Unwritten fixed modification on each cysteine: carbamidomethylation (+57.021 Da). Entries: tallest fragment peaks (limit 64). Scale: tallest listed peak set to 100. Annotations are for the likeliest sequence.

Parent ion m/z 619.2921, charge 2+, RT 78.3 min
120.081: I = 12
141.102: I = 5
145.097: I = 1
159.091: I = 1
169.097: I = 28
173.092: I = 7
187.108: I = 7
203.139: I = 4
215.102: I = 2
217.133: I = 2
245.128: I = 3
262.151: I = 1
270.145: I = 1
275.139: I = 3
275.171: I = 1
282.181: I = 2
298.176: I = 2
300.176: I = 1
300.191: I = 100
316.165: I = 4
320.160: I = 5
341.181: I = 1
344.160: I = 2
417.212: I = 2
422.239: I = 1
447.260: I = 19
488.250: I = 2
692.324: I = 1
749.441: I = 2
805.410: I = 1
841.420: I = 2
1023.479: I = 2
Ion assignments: 692.324: y5, 805.410: y6 +L, 1023.479: y8 +SM, 215.102: b2 +DV, 187.108: a2, 159.091: Imm-W
Possible peptides: {"DVSMLTWEEK": "90%"}
Mods: none | Chemical formula: C54H84N12O19S | Calculated monoisotopic mass: 1236.5696 Da | Protein match: Nuclear transport factor 2 (A0A0F7SQ96) | Taxon: Phaffia rhodozyma

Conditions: Species sampled: Phaffia rhodozyma. Recorded for this sample: strain: CBS 6938; material: cells; time: 12 h culture; extract: K-ε-GG ubiquitin remnant peptide enrichment. Cleavage enzyme: trypsin. MS/MS on Q Exactive HF-X, fragmentation by HCD.